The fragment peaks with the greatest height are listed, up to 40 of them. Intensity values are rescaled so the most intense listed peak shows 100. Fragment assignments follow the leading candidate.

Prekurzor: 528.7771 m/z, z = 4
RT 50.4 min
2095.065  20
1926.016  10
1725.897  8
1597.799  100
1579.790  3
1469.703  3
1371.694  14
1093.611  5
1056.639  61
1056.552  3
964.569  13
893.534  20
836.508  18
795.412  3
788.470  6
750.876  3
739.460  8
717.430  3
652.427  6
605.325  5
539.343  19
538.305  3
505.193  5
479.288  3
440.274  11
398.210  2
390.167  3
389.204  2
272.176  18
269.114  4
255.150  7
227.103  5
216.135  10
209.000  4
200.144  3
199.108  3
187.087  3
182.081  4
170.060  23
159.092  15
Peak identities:
159.092,immonium W
199.108,internal PE-CO
216.135,internal SK
227.103,internal PE
272.176,a2
390.167,internal PEY
440.274,y3
505.193,internal PEYD
538.305,y10-H2O++
539.343,y4
652.427,y5
739.460,y6
750.876,y13++
836.508,y7
893.534,y8
964.569,y9
1056.552,parent++
1093.611,y10
1371.694,y12
1579.790,y14-H2O
1597.799,y14
1725.897,y15
1926.016,y17
Putative peptide: WISKPEYDEAGPSIVHRK
Estimated confidence: 99%
Modified residues: none | Formula: C96H146N26O28 | Calculated mass: 2111.0800 Da | Share of listed intensity explained: 66% | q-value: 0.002 | Protein: Actin, gamma-enteric smooth muscle (ACTG2, P63267) | Location: 357-374 | Taxon: Homo sapiens | Measured neutral mass: 2111.079 Da

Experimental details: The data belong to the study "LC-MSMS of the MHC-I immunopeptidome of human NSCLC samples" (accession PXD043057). Sample organism: Homo sapiens. Proteogenomic study of the MHC class I immunopeptidome of primary non-small cell lung cancer tumors, using sample-specific RNA-seq databases to identify MHC I-associated peptides and classify them as mutated or unmutated tumor antigens. All runs are tumor samples from individual patients, some injected twice, with no treatment or control groups. Recorded for this sample: material: lung tumor tissue; clinical group: non-small cell lung carcinoma; extract: MHC class I immunoprecipitation (W6/32), eluted peptides. The workflow contained no protease digestion step. These spectra were measured on orbitrap.